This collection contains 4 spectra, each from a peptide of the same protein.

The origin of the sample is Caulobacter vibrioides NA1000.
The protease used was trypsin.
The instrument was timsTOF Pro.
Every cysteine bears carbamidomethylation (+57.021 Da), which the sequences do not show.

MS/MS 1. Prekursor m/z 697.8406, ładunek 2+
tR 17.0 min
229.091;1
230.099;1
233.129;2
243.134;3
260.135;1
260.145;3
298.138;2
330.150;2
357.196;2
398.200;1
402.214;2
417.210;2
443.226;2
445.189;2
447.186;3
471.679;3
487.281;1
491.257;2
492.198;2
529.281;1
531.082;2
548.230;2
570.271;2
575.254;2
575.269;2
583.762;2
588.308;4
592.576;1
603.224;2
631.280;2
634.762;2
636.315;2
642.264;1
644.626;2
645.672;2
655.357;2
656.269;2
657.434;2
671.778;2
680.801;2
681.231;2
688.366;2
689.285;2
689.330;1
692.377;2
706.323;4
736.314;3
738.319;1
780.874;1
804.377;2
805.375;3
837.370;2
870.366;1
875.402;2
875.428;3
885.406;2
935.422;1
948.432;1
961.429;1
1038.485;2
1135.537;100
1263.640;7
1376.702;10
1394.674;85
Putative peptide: MKPYADTGADAVR (99%)
Assignments: 260.15 = b2, 357.20 = b3, 443.23 = y4-NH3, 447.19 = int PYAD, 588.31 = y6, 689.29 = b6-NH3, 689.33 = precursor-NH3++, 706.32 = b6, 804.38 = y8, 875.43 = y9, 935.42 = b9, 1038.49 = y10, 1135.54 = y11, 1263.64 = y12, 1394.67 = precursor

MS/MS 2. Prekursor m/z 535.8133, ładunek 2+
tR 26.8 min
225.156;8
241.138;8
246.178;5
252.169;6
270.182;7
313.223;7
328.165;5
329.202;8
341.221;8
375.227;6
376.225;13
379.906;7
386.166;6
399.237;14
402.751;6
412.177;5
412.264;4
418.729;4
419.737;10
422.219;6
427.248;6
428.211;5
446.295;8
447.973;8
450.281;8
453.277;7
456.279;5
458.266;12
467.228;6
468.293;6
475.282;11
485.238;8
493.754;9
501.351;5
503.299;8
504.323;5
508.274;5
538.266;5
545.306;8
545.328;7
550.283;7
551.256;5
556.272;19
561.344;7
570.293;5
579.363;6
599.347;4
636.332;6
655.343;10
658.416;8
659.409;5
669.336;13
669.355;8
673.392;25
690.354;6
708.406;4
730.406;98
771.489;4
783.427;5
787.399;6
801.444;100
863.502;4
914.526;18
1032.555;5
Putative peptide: GVLAGGAAVEVK (99%)
Assignments: 246.18 = y2, 252.17 = b3-H2O, 270.18 = b3, 313.22 = a4, 341.22 = b4, 375.23 = y3, 456.28 = y4-H2O, 545.33 = y5, 599.35 = y6-NH3, 673.39 = y7, 730.41 = y8, 783.43 = y9-H2O, 801.44 = y9, 914.53 = y10

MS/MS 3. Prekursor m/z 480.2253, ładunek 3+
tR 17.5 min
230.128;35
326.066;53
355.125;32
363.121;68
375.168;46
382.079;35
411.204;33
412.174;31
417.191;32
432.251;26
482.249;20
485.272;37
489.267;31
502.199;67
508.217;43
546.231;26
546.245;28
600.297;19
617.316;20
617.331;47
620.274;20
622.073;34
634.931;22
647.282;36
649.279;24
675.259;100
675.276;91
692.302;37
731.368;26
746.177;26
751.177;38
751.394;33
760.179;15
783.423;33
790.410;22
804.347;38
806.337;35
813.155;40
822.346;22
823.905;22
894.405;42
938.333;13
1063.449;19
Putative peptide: MREEEFQGDAVK (99%)
Assignments: 417.19 = b3, 432.25 = y4, 489.27 = y5, 546.23 = b4, 600.30 = y6-NH3, 617.33 = y6, 647.28 = a5, 675.28 = b5, 822.35 = b6

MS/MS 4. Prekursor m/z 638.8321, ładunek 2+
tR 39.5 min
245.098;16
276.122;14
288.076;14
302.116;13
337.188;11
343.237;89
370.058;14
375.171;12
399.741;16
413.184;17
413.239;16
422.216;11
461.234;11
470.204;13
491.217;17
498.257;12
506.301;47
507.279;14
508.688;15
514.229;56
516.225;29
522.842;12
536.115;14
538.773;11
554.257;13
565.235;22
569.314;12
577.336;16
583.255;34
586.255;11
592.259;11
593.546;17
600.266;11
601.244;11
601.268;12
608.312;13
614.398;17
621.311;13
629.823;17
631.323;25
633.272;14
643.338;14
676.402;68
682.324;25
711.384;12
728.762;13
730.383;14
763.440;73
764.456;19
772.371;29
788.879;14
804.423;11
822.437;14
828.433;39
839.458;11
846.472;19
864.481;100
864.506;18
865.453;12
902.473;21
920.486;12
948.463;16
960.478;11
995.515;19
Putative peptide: [-17.0265]-QVAMTSVAYPVK (99%)
Assignments: 343.24 = y3, 413.18 = b4, 498.26 = y9++, 506.30 = y4, 514.23 = b5, 577.34 = y5, 583.26 = b6-H2O, 601.27 = b6, 629.82 = precursor-H2O++, 676.40 = y6, 682.32 = b7-H2O, 763.44 = y7, 846.47 = y8-H2O, 864.48 = y8, 995.52 = y9

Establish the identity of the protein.
Methyl-accepting chemotaxis protein (CCNA_02364, A0A0H3CBW6).

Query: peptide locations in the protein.
QVAMTSVAYPVK (188-199), MKPYADTGADAVR (251-263), GVLAGGAAVEVK (264-275), MREEEFQGDAVK (449-460).

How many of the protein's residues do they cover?
49 of 781 amino acid residues (6%).